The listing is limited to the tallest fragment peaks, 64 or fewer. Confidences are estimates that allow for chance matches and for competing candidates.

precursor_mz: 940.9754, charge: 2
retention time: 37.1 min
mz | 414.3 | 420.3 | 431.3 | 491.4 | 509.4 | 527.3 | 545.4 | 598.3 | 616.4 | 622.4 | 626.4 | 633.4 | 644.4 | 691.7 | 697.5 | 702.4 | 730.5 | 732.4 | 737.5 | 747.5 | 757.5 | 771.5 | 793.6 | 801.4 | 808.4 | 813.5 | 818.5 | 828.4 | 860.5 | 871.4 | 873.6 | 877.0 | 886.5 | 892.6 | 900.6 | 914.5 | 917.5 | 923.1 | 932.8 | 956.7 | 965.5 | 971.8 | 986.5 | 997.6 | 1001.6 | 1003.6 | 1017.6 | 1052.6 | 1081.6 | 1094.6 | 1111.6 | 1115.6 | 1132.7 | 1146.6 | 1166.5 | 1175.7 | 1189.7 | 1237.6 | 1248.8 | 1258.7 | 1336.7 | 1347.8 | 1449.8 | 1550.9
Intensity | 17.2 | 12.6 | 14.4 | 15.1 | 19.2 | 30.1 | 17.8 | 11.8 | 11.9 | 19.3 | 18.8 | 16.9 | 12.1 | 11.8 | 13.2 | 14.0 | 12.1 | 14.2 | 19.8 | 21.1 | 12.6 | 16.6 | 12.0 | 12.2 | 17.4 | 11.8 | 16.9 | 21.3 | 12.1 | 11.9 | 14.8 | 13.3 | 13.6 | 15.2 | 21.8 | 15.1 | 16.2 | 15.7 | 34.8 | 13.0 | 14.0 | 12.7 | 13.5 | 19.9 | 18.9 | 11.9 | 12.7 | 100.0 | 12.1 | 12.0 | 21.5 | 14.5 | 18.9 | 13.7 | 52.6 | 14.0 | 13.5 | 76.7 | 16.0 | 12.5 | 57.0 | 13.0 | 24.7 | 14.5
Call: TGTATLVANPFADMAVSSK (0.99)
Elemental formula: C81H133N21O28S
Calculated mass: 1879.9350 Da
Mass error: +0.7 ppm
Share of listed intensity explained: 41%
Bonds covered: 11 of 18
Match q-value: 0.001
Measured neutral mass: 1879.936 Da
Order not fixed by the main ion series: T1-A4, P10-F11, V16-K19
Assignments:
y4 420.3
y5 491.4
y6 622.4
y7 737.5
y8 808.4
y10 1052.6
y11 1166.5
y12 1237.6
y13 1336.7
y14 1449.8
y15 1550.9
b6 545.4
b7 644.4
b5-H2O 414.3
b7-H2O 626.4
b8-H2O 697.5
a7 616.4

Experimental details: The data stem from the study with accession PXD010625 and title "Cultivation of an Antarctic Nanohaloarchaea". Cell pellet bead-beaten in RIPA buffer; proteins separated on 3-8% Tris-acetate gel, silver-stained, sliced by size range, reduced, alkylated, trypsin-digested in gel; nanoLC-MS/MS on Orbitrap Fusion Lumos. Experimental condition: run type: fraction series; organism: Candidatus Nanohaloarchaeum antarcticus with Halorubrum lacusprofundi (enrichment co-culture); material: cells (whole cell protein extract); extract: SDS-PAGE gel slice, in-gel trypsin digest; fraction: gel slice below 52 kDa. Protease for the digest: trypsin. Mass spectrometer used: Orbitrap Fusion Lumos. The fragment scans are low resolution (about ±0.5 m/z).